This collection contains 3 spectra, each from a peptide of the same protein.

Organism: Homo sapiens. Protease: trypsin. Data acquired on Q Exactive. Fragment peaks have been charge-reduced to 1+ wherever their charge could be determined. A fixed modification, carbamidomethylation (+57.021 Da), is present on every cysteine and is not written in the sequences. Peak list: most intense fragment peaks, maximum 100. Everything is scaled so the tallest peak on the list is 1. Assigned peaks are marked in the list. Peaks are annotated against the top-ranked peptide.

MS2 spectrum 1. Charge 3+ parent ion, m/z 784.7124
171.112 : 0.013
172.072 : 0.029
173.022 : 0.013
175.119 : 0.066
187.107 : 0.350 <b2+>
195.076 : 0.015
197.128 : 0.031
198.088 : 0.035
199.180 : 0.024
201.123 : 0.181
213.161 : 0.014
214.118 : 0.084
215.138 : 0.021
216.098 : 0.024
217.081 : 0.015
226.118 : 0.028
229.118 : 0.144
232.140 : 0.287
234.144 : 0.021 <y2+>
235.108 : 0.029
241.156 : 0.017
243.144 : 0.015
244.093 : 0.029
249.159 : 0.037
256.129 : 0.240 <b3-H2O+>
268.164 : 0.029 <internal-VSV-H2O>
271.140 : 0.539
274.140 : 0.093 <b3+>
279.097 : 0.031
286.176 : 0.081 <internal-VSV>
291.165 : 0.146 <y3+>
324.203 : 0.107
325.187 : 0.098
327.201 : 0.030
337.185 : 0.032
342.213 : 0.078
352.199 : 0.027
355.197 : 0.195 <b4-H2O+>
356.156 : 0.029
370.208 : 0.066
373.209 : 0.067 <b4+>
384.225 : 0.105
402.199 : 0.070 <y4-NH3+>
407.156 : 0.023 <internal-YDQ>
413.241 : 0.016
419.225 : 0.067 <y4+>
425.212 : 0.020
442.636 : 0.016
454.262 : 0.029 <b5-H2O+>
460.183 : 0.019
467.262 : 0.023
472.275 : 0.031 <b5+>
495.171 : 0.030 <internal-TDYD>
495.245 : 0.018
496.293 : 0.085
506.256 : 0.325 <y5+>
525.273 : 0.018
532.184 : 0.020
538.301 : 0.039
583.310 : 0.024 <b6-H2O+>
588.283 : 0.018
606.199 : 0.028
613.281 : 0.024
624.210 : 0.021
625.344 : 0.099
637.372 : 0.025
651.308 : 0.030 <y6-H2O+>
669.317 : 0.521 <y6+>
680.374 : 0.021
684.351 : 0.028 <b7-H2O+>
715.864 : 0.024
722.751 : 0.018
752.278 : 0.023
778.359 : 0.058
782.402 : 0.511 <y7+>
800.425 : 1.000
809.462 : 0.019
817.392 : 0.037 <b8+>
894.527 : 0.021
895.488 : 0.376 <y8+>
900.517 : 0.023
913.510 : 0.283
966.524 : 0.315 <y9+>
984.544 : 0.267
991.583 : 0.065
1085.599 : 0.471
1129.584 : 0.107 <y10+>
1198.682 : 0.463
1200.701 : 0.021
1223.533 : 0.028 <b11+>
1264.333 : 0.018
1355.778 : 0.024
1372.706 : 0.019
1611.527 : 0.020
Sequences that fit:
  SVSVVETDYDQYALLYSQGSK, probability 0.99

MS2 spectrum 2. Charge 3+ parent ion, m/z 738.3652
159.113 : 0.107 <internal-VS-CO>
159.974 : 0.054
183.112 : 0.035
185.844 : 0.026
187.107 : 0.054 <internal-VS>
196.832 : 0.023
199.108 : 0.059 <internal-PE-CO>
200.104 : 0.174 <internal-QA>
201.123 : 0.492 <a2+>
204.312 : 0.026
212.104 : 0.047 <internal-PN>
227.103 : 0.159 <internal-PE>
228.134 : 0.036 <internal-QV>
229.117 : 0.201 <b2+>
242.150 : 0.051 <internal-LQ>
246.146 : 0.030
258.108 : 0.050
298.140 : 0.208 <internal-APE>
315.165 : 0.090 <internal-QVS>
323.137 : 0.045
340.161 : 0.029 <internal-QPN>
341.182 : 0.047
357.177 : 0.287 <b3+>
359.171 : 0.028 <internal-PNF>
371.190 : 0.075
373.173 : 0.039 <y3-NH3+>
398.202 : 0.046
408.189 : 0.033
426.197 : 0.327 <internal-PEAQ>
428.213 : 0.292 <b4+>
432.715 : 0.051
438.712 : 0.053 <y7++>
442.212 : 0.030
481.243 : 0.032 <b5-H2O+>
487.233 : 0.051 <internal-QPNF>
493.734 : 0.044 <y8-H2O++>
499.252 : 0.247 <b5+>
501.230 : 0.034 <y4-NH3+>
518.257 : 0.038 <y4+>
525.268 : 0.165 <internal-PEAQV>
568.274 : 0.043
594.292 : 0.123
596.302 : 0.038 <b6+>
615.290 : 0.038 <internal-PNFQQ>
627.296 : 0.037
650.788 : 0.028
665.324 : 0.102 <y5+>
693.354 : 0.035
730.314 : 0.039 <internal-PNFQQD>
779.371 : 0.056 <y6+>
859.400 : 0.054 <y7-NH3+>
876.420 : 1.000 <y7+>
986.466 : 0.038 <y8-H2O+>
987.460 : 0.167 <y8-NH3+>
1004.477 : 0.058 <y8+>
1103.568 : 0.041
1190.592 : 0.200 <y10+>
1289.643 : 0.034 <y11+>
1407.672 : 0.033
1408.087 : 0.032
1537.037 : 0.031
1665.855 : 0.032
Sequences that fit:
  DLQAAPEAQVSVQPNFQQDK, probability 0.99

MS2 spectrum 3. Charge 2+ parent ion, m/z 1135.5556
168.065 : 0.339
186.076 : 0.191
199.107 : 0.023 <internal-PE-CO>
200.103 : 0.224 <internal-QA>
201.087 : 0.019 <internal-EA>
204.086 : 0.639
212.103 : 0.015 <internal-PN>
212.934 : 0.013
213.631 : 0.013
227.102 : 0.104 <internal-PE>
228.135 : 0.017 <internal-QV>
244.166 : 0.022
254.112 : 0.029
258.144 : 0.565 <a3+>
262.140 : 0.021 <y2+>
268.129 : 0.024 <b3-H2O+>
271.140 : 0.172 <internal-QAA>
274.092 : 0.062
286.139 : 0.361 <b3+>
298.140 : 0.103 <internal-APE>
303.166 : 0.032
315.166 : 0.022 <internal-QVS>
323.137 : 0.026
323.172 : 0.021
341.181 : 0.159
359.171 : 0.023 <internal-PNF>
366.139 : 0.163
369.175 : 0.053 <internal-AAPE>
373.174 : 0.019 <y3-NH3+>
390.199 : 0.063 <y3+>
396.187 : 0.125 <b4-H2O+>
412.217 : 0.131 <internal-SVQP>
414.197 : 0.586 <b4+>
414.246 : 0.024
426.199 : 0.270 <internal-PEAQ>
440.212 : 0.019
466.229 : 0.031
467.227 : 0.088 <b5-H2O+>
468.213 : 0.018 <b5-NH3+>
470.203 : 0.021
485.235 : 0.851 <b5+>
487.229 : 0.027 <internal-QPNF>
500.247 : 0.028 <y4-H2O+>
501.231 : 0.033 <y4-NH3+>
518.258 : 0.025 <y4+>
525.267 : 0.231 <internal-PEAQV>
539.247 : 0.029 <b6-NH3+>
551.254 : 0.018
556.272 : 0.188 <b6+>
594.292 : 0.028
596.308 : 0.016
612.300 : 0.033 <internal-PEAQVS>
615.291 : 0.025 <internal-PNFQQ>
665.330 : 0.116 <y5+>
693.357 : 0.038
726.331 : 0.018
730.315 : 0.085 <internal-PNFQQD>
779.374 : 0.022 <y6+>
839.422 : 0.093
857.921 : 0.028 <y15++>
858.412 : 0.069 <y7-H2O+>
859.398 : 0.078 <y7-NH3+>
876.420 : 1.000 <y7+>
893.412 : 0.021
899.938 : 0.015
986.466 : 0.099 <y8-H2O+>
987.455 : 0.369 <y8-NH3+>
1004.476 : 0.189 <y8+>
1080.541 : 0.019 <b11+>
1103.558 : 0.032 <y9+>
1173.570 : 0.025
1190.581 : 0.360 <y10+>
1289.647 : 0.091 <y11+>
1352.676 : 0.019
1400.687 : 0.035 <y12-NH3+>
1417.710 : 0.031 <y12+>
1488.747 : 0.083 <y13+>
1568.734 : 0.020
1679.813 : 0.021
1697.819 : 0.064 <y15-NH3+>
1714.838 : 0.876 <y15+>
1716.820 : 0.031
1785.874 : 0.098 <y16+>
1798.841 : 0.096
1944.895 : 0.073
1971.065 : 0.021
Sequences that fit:
  GDLQAAPEAQVSVQPNFQQDK, probability 0.99

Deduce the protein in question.
Prostaglandin-H2 D-isomerase (PTGDS, P41222).

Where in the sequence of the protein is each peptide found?
GDLQAAPEAQVSVQPNFQQDK (18-38), DLQAAPEAQVSVQPNFQQDK (19-38), SVSVVETDYDQYALLYSQGSK (117-137).

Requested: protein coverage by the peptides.
22% coverage, from 42 of 190 residues.